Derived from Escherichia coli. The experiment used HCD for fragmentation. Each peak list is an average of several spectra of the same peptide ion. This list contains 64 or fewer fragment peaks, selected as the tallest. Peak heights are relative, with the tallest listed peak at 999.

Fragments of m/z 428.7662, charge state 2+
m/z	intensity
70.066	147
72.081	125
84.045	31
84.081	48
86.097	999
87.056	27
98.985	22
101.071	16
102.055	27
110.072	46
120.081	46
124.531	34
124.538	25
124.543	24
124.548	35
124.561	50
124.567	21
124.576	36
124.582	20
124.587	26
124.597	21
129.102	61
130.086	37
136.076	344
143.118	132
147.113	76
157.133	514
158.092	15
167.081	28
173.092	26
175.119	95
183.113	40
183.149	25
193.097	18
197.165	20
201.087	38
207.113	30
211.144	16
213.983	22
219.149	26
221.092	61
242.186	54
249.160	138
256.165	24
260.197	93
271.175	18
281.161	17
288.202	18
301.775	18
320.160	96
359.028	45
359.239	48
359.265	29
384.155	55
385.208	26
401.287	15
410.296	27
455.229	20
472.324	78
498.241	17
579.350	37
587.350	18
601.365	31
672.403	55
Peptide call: ALAELAIR
Match probability: 99%
Backbone bonds with an ion: 6 of 7
Protein's organism: Escherichia coli
Residues the ladder does not order: A1-L2
Matched peaks:
- y1, 175.119
- y2, 288.202
- y3, 359.239
- y4, 472.324
- y5, 601.365
- y6, 672.403
- b3, 256.165
- b4, 385.208
- y1-17, 158.092
- y2-17, 271.175
- a2, 157.133
- int AE-28, 173.092
- int AE, 201.087
- E-18 immonium, 84.045
- L/I immonium, 86.097
- E immonium, 102.055